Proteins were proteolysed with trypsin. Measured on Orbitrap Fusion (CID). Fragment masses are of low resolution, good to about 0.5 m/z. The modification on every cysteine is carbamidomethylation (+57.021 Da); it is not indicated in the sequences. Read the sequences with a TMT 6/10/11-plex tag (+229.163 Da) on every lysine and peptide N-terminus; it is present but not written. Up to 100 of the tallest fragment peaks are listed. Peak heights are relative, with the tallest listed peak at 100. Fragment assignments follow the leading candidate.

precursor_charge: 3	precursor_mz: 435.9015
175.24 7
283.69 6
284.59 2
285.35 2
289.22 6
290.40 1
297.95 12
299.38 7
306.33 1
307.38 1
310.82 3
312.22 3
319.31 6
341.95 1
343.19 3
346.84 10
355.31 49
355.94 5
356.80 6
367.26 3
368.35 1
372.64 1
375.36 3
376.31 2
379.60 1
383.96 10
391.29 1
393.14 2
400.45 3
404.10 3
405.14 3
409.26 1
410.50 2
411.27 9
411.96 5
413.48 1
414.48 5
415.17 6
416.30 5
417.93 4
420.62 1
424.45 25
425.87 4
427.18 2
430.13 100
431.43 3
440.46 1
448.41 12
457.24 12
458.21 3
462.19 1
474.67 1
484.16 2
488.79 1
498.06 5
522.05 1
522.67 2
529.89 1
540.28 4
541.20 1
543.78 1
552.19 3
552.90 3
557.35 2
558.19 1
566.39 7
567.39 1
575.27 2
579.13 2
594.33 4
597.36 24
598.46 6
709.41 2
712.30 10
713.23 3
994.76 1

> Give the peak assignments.
* 175.24 = y1 +R
* 312.22 = y2 +H
* 411.27 = y3 +V
* 540.28 = y4 +E
* 597.36 = y5 +G
* 299.38 = y5++
* 712.30 = y6 +D
* 356.80 = y6++
* 343.19 = b1 +I
* 457.24 = b2 +N
* 594.33 = b3 +H
* 297.95 = b3++
* 709.41 = b4 +D
* 355.31 = b4++
* 383.96 = b5++ +G
* 448.41 = b6++ +E
* 430.13 = prec-H2O+++
* 458.21 = b2 isotope
* 541.20 = y4 isotope
* 598.46 = y5 isotope
* 713.23 = y6 isotope

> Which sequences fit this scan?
{"INHDGEVHR": 0.99}

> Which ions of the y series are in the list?
y1, y2, y3, y4, y5 and y6.

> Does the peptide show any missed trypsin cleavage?
Missed cleavages: none.

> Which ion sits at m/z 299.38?
m/z 299.38 corresponds to y5++, i.e. the last 5 residues (GEVHR), charge 2+.